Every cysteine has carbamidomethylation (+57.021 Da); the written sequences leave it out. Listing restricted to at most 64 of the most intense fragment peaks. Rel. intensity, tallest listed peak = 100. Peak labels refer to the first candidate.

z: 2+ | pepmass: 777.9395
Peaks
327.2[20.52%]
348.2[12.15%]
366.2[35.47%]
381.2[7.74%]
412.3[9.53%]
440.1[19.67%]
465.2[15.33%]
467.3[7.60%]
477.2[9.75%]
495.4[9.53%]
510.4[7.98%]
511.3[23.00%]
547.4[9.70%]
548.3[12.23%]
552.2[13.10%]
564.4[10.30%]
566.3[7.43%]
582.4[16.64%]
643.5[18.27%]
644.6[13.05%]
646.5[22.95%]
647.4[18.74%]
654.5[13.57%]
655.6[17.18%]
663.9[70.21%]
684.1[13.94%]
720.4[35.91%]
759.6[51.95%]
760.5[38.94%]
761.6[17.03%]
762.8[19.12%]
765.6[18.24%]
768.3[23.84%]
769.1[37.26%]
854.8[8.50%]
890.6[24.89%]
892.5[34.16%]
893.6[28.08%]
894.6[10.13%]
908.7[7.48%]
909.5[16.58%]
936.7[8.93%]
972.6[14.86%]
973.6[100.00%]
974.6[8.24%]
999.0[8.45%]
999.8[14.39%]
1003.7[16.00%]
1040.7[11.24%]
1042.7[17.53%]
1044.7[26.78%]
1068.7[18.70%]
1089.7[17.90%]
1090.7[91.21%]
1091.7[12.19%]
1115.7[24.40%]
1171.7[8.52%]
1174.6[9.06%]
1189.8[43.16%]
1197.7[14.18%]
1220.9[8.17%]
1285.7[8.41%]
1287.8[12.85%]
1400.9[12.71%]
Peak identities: y4 (510.4); y5 (646.5); y7 (890.6); y8 (1003.7); y9 (1090.7); y10 (1189.8); y11^2 (663.9); y12^2 (720.4); b3 (366.2); b4 (465.2); b5 (552.2); b8 (909.5); b10 (1174.6); b11 (1287.8); b12 (1400.9); y10-H2O (1171.7); b3-H2O (348.2); precursor-H2O^2 (769.1); y9 M+1 (1091.7)
Leading candidate: DLHVSIEDK[+8.0142]EILK[+8.0142] - 0.99
Modified residues: a heavy SILAC label on K9 and a heavy SILAC label on K13
Chemical formula: C56[13C]12H115N13[15N]4O23
Calculated mass: 1553.8636 Da
Mass error: +0.6 ppm
Explained intensity: 38%
Bond coverage: 11 of 12
Organism: Staphylococcus aureus
Observed mass: 1553.864 Da

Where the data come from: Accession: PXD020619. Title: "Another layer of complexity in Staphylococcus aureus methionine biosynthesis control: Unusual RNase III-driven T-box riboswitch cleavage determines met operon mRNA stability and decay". The sample was prepared from Staphylococcus aureus subsp. aureus str. Newman. Sample conditions: strain: Newman; material: cells; medium: chemically defined medium without methionine; treatment: methionine addition after methionine deprivation; dose: 10 mM methionine. Digestion was done with trypsin. MS2 resolution: low (0.5 m/z tolerance).